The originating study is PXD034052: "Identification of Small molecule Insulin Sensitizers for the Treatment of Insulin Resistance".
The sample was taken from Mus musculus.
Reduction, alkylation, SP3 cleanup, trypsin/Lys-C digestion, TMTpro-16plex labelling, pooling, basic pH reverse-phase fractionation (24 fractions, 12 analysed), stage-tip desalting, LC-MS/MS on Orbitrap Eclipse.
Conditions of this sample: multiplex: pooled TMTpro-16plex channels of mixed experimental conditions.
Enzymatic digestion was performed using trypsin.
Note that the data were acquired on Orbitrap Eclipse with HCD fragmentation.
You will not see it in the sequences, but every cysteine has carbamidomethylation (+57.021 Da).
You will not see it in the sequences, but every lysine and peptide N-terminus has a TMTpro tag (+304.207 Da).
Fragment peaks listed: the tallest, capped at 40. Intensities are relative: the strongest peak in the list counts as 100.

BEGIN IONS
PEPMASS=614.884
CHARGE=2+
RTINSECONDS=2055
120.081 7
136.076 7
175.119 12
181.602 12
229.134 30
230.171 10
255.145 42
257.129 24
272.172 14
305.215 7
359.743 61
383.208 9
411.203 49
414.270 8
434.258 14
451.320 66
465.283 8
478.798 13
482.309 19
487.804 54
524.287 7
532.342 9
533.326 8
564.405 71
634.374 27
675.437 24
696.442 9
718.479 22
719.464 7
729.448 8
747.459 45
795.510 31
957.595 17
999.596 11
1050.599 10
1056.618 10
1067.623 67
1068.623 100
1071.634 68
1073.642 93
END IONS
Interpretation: EVTLPLPR (0.99)
Modifications: only the fixed ones
Elemental formula: C50[13C]7H98N12[15N]2O15
Calculated mass: 1227.7512 Da
Intensity explained: 24%
Source protein: Collagen alpha-1(XII) chain (Col12a1, Q60847)
Residues: 1561-1568
Observed mass: 1227.753 Da
Residues whose order the peaks leave open: P5-L6
Fragment matches: y1 175.119, y2-NH3 255.145, y2 272.172, whole tag 305.215, b1 434.258, y4-NH3 465.283, y4 482.309, b2 533.326, b3 634.374, y6 696.442, a4 719.464, b4-H2O 729.448, b4 747.459, y7 795.510, b6 957.595